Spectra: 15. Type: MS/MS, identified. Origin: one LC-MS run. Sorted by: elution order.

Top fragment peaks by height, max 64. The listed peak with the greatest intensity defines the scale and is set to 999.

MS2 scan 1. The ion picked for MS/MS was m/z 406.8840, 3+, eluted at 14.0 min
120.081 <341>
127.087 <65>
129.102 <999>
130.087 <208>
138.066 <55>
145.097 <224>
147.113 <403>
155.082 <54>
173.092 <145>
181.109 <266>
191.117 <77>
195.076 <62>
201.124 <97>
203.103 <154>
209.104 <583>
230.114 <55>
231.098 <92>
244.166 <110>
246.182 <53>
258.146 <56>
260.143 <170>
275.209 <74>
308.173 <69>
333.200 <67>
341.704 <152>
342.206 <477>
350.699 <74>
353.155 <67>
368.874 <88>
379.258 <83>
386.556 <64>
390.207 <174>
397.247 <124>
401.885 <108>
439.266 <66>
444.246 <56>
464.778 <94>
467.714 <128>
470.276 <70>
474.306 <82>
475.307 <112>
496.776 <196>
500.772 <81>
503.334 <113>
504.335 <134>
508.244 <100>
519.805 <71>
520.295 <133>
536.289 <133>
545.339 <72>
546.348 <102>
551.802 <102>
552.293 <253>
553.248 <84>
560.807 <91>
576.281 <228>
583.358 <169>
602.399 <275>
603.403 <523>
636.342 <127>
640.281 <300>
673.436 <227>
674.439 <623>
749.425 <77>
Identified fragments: 129.102 y1-H2O | 147.113 y1 | 120.081 imm F | 130.087 y1-NH3 | 536.289 y9(2+) | 244.166 y2 | 500.772 y8(2+) | 191.117 y3(2+) | 350.699 y5(2+)
Top hit: FAGKDYRHPK (confidence 0.90)
Mass error: -0.3 ppm | Order not shown by the fragments: G3-D5, Y6-R7

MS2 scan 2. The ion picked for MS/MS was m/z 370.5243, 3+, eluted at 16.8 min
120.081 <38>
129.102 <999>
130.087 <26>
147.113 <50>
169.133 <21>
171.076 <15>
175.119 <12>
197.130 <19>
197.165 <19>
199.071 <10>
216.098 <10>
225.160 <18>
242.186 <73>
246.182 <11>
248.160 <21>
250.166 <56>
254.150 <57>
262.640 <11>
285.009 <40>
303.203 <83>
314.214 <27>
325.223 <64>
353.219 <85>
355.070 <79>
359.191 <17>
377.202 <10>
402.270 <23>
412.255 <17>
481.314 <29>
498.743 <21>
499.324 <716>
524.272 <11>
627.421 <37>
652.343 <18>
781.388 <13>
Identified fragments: 498.743 y8(2+) | 197.130 b2-H2O | 652.343 y5 | 781.388 y6 | 175.119 y1
Top hit: ITNEADKYR (confidence 0.85); NKQQSFETK (confidence 0.10)
More than one sequence is compatible with the scan.
Mass error: -0.2 ppm | From protein: Fibrinogen like 1B (fgl1b, A0A8C4H572) | Protein positions: 236-244 | Order not shown by the fragments: T2-N3, A5-Y8

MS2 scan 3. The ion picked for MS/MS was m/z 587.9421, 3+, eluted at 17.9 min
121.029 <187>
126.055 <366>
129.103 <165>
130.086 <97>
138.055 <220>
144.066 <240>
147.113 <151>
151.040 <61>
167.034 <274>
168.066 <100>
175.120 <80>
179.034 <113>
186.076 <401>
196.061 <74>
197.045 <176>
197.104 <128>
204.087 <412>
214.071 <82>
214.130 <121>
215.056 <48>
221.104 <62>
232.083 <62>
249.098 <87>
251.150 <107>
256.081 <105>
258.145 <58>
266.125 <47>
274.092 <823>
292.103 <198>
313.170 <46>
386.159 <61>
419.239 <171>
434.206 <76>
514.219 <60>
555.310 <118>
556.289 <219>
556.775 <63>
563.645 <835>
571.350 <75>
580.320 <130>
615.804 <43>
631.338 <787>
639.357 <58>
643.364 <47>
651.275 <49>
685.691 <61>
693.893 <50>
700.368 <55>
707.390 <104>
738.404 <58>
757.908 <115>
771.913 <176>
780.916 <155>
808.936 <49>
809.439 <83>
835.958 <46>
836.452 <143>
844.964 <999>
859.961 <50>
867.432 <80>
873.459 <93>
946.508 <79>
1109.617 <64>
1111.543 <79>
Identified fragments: 556.289 y4 | 419.239 y3 | 249.098 b2 | 175.120 y1 | 867.432 y7 | 1111.543 y9 | 221.104 a2 | 386.159 b3 | 514.219 b4 | 651.275 b5 | 615.804 y10-H2O(2+)
Top hit: [-17.0265]-QHHQHPFSSHHPFR (confidence 0.90)
Mass error: +0.7 ppm | From protein: Cystatin fetuin-A-type domain-containing protein (ahsg1, A0A8P4FWC9) | Protein positions: 342-355 | Order not shown by the fragments: Q1-H2, P6-F7, S8-H10, P12-F13

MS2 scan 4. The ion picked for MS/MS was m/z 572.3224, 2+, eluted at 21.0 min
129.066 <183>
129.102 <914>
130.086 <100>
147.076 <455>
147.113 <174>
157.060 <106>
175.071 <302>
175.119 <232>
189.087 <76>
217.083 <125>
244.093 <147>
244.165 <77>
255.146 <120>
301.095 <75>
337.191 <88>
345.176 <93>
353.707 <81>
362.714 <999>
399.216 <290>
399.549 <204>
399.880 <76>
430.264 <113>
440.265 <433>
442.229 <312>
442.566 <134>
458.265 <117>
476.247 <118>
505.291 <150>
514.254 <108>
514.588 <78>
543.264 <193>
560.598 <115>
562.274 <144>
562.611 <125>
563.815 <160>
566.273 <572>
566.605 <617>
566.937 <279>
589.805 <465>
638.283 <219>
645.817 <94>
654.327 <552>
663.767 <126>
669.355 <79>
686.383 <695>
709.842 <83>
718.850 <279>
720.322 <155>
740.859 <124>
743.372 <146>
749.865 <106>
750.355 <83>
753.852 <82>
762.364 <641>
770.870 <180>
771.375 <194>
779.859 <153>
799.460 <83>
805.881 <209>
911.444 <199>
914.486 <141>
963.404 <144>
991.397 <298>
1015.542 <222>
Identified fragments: 129.102 y1-H2O | 686.383 y6 | 1015.542 y9 | 147.113 y1 | 914.486 y8 | 476.247 y4 | 458.265 b4 | 430.264 a4 | 130.086 y1-NH3 | 345.176 b3 | 799.460 y7 | 669.355 y6-NH3
Top hit: KTDIPLSNQK (confidence 0.90)
Mass error: +0.6 ppm | From protein: Apolipoprotein Ba (apoba, A0A8C4DSJ0) | Protein positions: 511-520 | Order not shown by the fragments: P5-L6, S7-Q9

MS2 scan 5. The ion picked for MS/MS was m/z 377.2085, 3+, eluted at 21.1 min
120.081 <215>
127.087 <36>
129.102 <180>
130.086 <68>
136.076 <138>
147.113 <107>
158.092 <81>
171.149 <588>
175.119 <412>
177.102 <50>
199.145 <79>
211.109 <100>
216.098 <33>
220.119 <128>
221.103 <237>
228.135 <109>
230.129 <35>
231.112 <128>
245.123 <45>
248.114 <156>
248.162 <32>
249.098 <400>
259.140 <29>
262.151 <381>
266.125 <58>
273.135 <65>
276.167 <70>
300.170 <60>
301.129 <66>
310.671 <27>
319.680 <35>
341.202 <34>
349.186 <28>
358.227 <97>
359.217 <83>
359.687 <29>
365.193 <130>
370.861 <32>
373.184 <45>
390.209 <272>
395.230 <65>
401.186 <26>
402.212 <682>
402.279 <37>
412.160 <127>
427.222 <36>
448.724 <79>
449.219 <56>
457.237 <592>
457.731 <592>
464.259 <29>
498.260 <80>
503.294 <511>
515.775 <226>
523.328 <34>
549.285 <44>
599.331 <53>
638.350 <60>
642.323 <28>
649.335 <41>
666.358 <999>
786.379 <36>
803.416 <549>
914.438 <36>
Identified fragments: 666.358 y5 | 402.212 y6(2+) | 457.237 y7-H2O(2+) | 457.731 y7-NH3(2+) | 171.149 a2 | 803.416 y6 | 503.294 y4 | 175.119 y1 | 390.209 y3 | 515.775 y8(2+) | 136.076 imm Y | 365.193 internal-VQH | 228.135 internal-VQ | 158.092 y1-NH3 | 199.145 b2 | 276.167 y2 | 301.129 internal-HY | 273.135 internal-HY-CO | 266.125 internal-QH | 373.184 y3-NH3 | 649.335 y5-NH3 | 216.098 internal-NT | 259.140 y2-NH3 | 464.259 b4
Top hit: VVQHYLNTR (confidence 0.99)
Mass error: -0.3 ppm | From protein: Cystatin LXN-type domain-containing protein (lxn, A0A8C4DFK9) | Protein positions: 83-91 | Order not shown by the fragments: none

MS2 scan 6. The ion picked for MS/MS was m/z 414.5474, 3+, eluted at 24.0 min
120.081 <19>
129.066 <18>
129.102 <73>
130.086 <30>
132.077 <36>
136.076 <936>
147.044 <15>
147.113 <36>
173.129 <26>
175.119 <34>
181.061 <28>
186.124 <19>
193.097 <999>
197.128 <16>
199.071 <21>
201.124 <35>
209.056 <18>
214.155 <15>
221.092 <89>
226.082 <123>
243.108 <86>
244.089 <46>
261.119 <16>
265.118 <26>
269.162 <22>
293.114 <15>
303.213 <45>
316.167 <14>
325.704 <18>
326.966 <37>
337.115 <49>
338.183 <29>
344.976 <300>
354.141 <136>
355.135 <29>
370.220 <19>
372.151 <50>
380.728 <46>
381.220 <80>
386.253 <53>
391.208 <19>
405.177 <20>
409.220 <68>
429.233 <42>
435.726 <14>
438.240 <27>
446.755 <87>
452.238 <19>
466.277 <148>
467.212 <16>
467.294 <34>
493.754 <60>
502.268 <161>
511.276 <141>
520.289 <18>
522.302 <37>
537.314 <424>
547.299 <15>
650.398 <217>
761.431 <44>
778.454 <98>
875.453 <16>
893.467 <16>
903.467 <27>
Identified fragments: 193.097 a2 | 136.076 imm Y | 537.314 y4 | 650.398 y5 | 502.268 y8-H2O(2+) | 466.277 y3 | 511.276 y8(2+) | 354.141 internal-ENQ-H2O | 778.454 y6 | 221.092 b2 | 446.755 y7(2+) | 243.108 internal-NQ | 381.220 y6-NH3(2+) | 129.102 y1-H2O | 372.151 internal-ENQ | 303.213 y2 | 761.431 y6-NH3 | 147.113 y1 | 130.086 y1-NH3 | 438.240 y7-NH3(2+) | 265.118 internal-YE-CO | 269.162 y4(2+) | 391.208 internal-AYR | 520.289 y4-NH3 | 325.704 y5(2+) | 293.114 internal-YE
Top hit: GYENQLAYRK (confidence 0.99)
Mass error: +0.3 ppm | From protein: Complement component c3b, tandem duplicate 1 (LOC127354096, A0A8C4GSL5) | Protein positions: 1165-1174 | Order not shown by the fragments: G1-Y2

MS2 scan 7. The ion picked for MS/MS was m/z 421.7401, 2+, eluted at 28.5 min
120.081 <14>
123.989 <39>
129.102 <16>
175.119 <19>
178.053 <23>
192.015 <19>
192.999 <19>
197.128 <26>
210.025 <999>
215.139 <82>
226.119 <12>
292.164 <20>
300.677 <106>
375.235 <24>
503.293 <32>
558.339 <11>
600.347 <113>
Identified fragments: 600.347 y5 | 300.677 y5(2+) | 215.139 a2 | 503.293 y4 | 375.235 y3 | 292.164 y5-NH3(2+) | 175.119 y1
Top hit: EIPQSLR (confidence 0.98)
Mass error: -0.1 ppm | From protein: Apolipoprotein Ba (apoba, A0A8C4DSJ0) | Protein positions: 3698-3704 | Order not shown by the fragments: E1-I2, S5-L6

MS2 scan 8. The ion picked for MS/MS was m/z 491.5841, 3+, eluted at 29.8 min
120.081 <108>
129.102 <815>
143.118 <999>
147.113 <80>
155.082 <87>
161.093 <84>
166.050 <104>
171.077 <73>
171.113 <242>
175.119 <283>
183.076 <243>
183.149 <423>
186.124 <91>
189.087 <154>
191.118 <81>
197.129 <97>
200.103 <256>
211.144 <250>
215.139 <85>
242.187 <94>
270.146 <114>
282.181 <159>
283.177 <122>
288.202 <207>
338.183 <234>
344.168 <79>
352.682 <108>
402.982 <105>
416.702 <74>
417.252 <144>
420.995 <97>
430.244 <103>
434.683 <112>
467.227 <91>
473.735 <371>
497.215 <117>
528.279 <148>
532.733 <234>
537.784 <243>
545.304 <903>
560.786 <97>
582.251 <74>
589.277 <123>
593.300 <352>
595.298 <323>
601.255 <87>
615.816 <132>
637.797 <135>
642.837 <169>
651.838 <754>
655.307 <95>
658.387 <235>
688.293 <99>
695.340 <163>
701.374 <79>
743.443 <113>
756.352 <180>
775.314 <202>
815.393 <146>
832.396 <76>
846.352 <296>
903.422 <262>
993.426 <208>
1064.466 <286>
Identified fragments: 593.300 y10(2+) | 175.119 y1 | 903.422 y7 | 756.352 y6 | 642.837 y11(2+) | 189.087 b2 | 270.146 b3-H2O | 120.081 imm F | 655.307 y5 | 161.093 a2 | 171.077 b2-H2O
Top hit: TSVPGKFTYTSER (confidence 0.90)
Mass error: -0.2 ppm | From protein: Zgc:153704 (A0A8P4GUE9) | Protein positions: 93-105 | Order not shown by the fragments: T1-S2, P4-K6, Y9-E12
Probable second peptide in the scan: AQPLAFASSHEC[+57.0215]R/3 at m/z 491.90, with 200.103 b2 | 601.255 y4 | 775.314 y6 | 846.352 y7 | 993.426 y8 | 1064.466 y9

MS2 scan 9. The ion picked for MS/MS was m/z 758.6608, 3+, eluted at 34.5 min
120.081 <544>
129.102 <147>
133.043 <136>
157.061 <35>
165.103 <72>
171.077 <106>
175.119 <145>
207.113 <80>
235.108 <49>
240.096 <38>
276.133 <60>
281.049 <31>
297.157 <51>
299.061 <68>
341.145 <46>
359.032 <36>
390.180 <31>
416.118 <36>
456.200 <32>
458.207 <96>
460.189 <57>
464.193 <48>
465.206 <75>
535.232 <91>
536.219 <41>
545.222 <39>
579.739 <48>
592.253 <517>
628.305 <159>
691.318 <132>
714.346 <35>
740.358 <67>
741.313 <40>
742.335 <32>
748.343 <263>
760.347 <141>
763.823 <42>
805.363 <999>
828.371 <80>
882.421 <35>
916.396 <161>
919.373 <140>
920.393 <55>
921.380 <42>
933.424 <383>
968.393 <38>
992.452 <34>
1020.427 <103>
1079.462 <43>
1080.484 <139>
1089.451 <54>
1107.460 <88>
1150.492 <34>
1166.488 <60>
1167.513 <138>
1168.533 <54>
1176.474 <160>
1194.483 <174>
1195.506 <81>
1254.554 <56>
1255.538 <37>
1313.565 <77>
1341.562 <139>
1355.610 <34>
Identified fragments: 805.363 y8 | 120.081 b2-NH3(2+) | 592.253 y5 | 933.424 y9 | 748.343 y7 | 1194.483 b10 | 916.396 y9-NH3 | 1176.474 b10-H2O | 628.305 b5 | 175.119 y1 | 919.373 b7 | 1341.562 b11 | 1080.484 y10 | 1167.513 y11 | 133.043 imm C(cam) | 691.318 y6 | 1020.427 b8 | 458.207 y9-H2O(2+) | 535.232 y4 | 1107.460 b9 | 207.113 internal-SF-CO | 1313.565 a11 | 1166.488 a10 | 276.133 internal-FQ | 460.189 b7(2+) | 1254.554 y12 | 1089.451 b9-H2O | 235.108 internal-SF | 464.193 y3 | 1079.462 a9 | 763.823 b13(2+) | 545.222 b9-H2O(2+) | 1150.492 y11-NH3 | 1355.610 y13 | 390.180 internal-FQGG
Top hit: VRENEMC[+57.0215]TSSFQGGVGAC[+57.0215]ER (confidence 0.99)
Mass error: -0.8 ppm | From protein: Macrophage stimulating 1 (mst1, A0A8P4K5J9) | Protein positions: 695-714 | Order not shown by the fragments: V1-E5, M6-C7, C18-E19

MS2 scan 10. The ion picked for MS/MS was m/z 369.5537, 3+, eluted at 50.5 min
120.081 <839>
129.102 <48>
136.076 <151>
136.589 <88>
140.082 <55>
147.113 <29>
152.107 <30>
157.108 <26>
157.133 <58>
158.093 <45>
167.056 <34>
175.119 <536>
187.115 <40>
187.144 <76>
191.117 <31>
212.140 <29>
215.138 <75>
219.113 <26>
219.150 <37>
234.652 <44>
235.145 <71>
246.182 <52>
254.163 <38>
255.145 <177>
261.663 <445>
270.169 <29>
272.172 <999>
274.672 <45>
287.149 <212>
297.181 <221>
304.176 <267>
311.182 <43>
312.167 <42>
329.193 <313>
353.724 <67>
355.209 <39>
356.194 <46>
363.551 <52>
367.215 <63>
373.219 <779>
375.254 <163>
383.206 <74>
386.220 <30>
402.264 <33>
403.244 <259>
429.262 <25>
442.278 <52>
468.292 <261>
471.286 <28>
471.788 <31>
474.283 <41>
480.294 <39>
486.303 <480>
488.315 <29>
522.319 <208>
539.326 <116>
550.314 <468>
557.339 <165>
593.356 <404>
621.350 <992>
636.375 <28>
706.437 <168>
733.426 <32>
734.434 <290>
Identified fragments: 272.172 y2 | 621.350 b5 | 120.081 imm F | 373.219 y3 | 175.119 y1 | 486.303 y4 | 550.314 b4 | 593.356 a5 | 734.434 b6 | 304.176 b2 | 468.292 y4-H2O | 403.244 b3 | 287.149 b2-NH3 | 522.319 a4 | 255.145 y2-NH3 | 706.437 a6 | 557.339 y5 | 375.254 a3 | 539.326 y5-H2O | 136.589 y2(2+) | 187.144 internal-LT-CO | 215.138 internal-LT | 235.145 y4-NH3(2+) | 363.551 p-H2O(3+) | 356.194 y3-NH3 | 158.093 y1-NH3 | 234.652 y4-H2O(2+) | 311.182 b5(2+) | 474.283 internal-RVFA | 187.115 y3(2+) | 355.209 y3-H2O | 480.294 y8(2+) | 254.163 y2-H2O | 471.788 y8-H2O(2+) isotope | 191.117 internal-FA-CO | 386.220 b3-NH3 | 270.169 y5-H2O(2+) | 471.286 y8-H2O(2+) | 219.113 internal-FA | 157.108 y1-H2O
Top hit: FRVFALTPR (confidence 0.99)
Mass error: -0.3 ppm | From protein: Complement C3 (LOC127354389, A0A8C4HN87) | Protein positions: 148-156 | Order not shown by the fragments: none

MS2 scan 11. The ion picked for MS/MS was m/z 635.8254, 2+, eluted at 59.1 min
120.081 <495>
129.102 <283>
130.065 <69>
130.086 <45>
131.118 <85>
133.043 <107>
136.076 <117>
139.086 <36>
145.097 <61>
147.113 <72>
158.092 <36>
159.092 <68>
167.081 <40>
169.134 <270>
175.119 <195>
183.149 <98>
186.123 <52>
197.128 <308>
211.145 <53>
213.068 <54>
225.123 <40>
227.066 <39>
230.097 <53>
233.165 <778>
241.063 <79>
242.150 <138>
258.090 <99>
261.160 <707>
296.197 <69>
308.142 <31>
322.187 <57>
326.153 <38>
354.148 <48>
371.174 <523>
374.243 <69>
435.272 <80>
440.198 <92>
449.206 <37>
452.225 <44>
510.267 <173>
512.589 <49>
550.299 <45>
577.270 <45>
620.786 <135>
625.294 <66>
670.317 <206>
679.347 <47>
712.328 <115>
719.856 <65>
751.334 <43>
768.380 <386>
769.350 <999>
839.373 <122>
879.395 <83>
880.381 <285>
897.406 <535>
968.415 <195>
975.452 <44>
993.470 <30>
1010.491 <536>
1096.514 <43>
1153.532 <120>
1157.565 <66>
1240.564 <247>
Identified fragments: 769.350 y7 | 233.165 a2 | 261.160 b2 | 1010.491 y9 | 897.406 y8 | 120.081 imm F | 880.381 y8-NH3 | 175.119 y1 | 510.267 y4 | 242.150 internal-LQ | 712.328 y6 | 440.198 y8-H2O(2+) | 879.395 y8-H2O | 374.243 b3 | 625.294 y5 | 1157.565 y10 | 322.187 y2 | 751.334 y7-H2O | 449.206 y8(2+) | 158.092 y1-NH3 | 993.470 y9-NH3
Top hit: LFLQGSDSTFR (confidence 0.99)
Mass error: +0.7 ppm | Order not shown by the fragments: S8-T9
Probable second peptide in the scan: C[+57.0215]PIPVVSGKEC[+57.0215]EDIFR/3 at m/z 635.98, with 258.090 b2 | 371.174 b3 | 435.272 y3 | 550.299 y4 | 839.373 y6 | 968.415 y7 | 1096.514 y8 | 1153.532 y9 | 1240.564 y10

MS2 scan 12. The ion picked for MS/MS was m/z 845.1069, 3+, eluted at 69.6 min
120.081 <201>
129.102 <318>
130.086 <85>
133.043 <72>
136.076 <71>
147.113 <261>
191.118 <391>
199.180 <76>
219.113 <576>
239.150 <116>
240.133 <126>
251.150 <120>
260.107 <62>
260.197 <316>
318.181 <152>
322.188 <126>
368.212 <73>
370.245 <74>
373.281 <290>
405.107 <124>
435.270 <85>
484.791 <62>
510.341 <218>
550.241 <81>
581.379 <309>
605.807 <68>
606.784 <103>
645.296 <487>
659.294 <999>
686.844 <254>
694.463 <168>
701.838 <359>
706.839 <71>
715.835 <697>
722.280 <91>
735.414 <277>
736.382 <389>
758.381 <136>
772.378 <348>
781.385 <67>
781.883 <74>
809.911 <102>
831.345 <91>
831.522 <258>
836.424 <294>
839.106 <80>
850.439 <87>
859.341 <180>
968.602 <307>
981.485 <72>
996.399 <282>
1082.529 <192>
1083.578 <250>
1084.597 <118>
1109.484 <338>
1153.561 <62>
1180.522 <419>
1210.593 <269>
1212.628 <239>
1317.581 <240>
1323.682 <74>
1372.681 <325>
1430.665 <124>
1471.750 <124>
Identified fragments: 735.414 y6 | 1210.593 y11 | 120.081 b2-H2O(2+) | 1082.529 y9 | 240.133 b2-NH3 | 239.150 b2-H2O | 850.439 y7 | 839.106 p-H2O(3+) | 370.245 b3 | 1323.682 y12 | 368.212 y6(2+) | 981.485 y8 | 605.807 y11(2+) | 1153.561 y10
Top hit: QKILDALQGNEIGATMDPTKFSR (confidence 0.90)
Mass error: -0.7 ppm | From protein: Vitellogenin domain-containing protein (apobb.1, A0A8C4GX89) | Protein positions: 596-618 | Order not shown by the fragments: Q1-I3, L4-E11, P18-R23

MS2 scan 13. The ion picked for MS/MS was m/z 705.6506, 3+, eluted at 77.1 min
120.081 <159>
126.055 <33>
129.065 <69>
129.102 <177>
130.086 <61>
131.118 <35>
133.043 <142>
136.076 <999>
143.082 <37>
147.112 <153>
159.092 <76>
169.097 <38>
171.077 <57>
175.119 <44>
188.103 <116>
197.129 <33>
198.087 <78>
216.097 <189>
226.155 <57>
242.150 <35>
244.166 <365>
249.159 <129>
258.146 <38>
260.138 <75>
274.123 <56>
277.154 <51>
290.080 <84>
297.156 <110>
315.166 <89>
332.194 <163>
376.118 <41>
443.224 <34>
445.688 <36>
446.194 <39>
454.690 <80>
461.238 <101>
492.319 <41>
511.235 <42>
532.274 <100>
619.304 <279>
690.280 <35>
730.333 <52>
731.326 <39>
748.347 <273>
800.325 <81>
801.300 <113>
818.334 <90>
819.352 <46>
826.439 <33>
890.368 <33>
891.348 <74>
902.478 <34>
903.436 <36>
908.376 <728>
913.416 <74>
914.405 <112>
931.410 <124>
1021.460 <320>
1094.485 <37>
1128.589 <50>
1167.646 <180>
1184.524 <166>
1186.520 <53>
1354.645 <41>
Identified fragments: 136.076 imm Y | 908.376 y8 | 1021.460 y9 | 619.304 y6 | 748.347 y7 | 216.097 b2 | 129.102 y1-H2O | 1184.524 y10 | 332.194 y3 | 147.112 y1 | 133.043 imm C(cam) | 249.159 internal-LY-CO | 931.410 b9 | 188.103 a2 | 801.300 b8-NH3 | 297.156 b3-H2O | 461.238 y4 | 532.274 y5 | 818.334 b8 | 315.166 b3 | 290.080 internal-C[+57.0215]E | 800.325 b8-H2O | 454.690 y8(2+) | 198.087 b2-H2O | 891.348 y8-NH3 | 913.416 b9-H2O | 129.065 internal-AG | 130.086 y1-NH3 | 274.123 internal-IC[+57.0215] | 730.333 y7-H2O | 277.154 internal-LY | 511.235 y9(2+) | 376.118 internal-MED | 446.194 y8-H2O(2+) isotope | 731.326 y7-NH3 | 258.146 y2-NH3 | 1094.485 b10 | 445.688 y8-H2O(2+) | 242.150 internal-AGL | 690.280 b6 | 443.224 y4-H2O | 890.368 y8-H2O
Top hit: NTVMEDAGLYIC[+57.0215]ESAEGQK (confidence 0.99)
Mass error: +0.2 ppm | From protein: Serpin peptidase inhibitor, clade G (C1 inhibitor), member 1 (serping1, A0A8C4IUI1) | Protein positions: 180-198 | Order not shown by the fragments: N1-T2, M4-D6, A7-G8, G17-Q18

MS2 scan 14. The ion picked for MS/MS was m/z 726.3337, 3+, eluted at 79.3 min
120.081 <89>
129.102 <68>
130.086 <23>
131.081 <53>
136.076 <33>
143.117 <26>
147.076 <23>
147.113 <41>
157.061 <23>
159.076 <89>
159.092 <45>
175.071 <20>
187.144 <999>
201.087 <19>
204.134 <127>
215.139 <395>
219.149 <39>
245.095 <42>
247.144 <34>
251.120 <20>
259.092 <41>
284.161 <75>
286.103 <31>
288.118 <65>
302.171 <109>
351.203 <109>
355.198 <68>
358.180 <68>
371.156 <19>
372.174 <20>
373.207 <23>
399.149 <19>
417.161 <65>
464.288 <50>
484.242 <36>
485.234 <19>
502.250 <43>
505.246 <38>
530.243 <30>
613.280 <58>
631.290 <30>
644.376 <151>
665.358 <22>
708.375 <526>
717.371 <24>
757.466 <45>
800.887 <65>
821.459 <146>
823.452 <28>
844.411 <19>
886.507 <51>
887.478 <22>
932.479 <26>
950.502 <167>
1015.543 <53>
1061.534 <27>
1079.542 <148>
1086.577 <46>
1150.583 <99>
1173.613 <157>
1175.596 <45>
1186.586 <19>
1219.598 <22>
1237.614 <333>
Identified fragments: 204.134 y2 | 120.081 imm F | 129.102 y1-H2O | 800.887 y14(2+) | 159.092 imm W | 147.113 y1 | 286.103 b3-H2O | 130.086 y1-NH3 | 147.076 a2 | 157.061 b2-H2O | 665.358 y6 | 175.071 b2 | 1186.586 y10
Top hit: SSEWSPSTEFTC[+57.0215]LFEGKGK (confidence 0.90)
Mass error: +0.5 ppm | From protein: Ig-like domain-containing protein (A0A8C4IS96) | Protein positions: 308-326 | Order not shown by the fragments: E3-S5, P6-E9, F10-L13, F14-K17

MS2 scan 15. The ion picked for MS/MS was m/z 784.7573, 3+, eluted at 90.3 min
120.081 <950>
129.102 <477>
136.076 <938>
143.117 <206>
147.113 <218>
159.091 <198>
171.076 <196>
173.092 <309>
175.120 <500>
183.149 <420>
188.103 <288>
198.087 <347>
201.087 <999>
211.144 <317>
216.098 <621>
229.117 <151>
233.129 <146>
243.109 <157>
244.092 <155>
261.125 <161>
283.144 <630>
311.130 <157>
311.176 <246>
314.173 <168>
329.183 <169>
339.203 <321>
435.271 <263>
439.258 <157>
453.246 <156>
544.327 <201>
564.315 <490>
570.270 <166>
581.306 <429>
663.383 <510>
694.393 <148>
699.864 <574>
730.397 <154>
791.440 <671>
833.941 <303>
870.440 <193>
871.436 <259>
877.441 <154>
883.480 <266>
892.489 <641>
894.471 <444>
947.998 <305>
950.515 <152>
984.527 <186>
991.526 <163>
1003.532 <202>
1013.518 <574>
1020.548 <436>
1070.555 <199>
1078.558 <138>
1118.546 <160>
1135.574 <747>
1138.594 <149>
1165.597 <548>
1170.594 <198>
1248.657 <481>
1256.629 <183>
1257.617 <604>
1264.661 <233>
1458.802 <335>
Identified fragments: 201.087 b2 | 120.081 imm F | 1135.574 y9 | 791.440 y6 | 892.489 y7 | 663.383 y5 | 175.120 y1 | 564.315 y4 | 1248.657 y10 | 894.471 b8 | 1020.548 y8 | 581.306 internal-PLQNQ | 1458.802 y12 | 339.203 internal-PLQ | 173.092 a2 | 435.271 y3 | 314.173 b3 | 991.526 b9 | 1118.546 y9-NH3 | 439.258 internal-PLLD | 453.246 internal-PLQN | 877.441 b8-NH3
Top hit: AELPLQNQPLLDQTQVEFIR (confidence 0.99)
Mass error: +0.7 ppm | From protein: Cholesteryl ester transfer protein (cetp, A0A8P4K1R6) | Protein positions: 442-461 | Order not shown by the fragments: A1-E2, P4-Q8, F18-I19
Probable second peptide in the scan: NTIMEVTTSLVSQYKDQLQR/3 at m/z 785.40, with 216.098 b2 | 329.183 b3 | 1078.558 y8 | 1165.597 y9 | 1264.661 y10

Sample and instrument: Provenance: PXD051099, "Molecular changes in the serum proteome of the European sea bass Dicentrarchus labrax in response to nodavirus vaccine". Biological source: Dicentrarchus labrax. Sample conditions: material: blood serum. Digest: trypsin. Run on Orbitrap Exploris 480.